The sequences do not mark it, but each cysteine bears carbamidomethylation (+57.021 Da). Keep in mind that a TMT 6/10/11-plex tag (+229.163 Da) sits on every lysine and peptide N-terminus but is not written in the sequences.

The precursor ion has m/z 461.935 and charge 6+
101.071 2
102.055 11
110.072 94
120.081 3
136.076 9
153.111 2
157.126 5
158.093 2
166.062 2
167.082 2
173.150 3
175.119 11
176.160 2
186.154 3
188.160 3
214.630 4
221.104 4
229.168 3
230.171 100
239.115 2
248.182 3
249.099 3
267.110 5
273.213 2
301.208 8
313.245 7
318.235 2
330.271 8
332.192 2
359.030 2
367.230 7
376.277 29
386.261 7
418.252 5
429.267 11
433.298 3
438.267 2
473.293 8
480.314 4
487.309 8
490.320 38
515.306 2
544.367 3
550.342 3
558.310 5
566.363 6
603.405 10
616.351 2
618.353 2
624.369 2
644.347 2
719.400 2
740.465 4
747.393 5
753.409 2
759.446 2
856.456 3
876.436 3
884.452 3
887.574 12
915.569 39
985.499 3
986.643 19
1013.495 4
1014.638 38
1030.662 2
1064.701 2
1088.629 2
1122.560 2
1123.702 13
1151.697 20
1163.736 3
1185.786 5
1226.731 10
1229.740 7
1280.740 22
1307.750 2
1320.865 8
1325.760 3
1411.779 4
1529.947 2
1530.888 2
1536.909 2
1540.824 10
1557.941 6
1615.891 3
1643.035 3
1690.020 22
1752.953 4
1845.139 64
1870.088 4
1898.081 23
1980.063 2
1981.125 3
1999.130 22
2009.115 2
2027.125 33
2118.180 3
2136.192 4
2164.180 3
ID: AQEKVHEMEKEHLNK
Probability correct: 0.99
Mods: only the fixed ones | Formula: C110[13C]16H208N28[15N]4O34S | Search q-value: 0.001 | Taxon: Homo sapiens | Observed mass: 2765.566 Da | Residues whose order the peaks leave open: none
Peak assignments: 376.277 = y1, 490.320 = y2, 603.405 = y3, 740.465 = y4, 1615.891 = y9, 1752.953 = y10, 301.208 = b1, 429.267 = b2, 558.310 = b3, 915.569 = b4, 1014.638 = b5, 1151.697 = b6, 1280.740 = b7, 1411.779 = b8, 1540.824 = b9, 1898.081 = b10, 2027.125 = b11, 2164.180 = b12, 473.293 = y2-NH3, 2009.115 = b11-H2O, 273.213 = a1, 887.574 = a4, 986.643 = a5, 1123.702 = a6, 1870.088 = a10, 1999.130 = a11, 2136.192 = a12, 239.115 = HE-CO internal, 249.099 = HE-H2O internal, 267.110 = HE internal, 487.309 = EK internal, 616.351 = EKE internal, 618.353 = MEK internal, 624.369 = KEH internal, 747.393 = EMEK internal, 753.409 = EKEH internal, 101.071 = imm Q, 102.055 = imm E, 110.072 = imm H, 230.171 = tag ion

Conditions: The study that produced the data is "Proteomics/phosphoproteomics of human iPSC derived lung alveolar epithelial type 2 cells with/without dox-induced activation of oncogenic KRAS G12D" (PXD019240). The origin of the sample is Homo sapiens. The protease here was trypsin. Spectrometer: Q Exactive HF-X. Where isotope peaks gave a fragment's charge, it was converted to its singly charged m/z.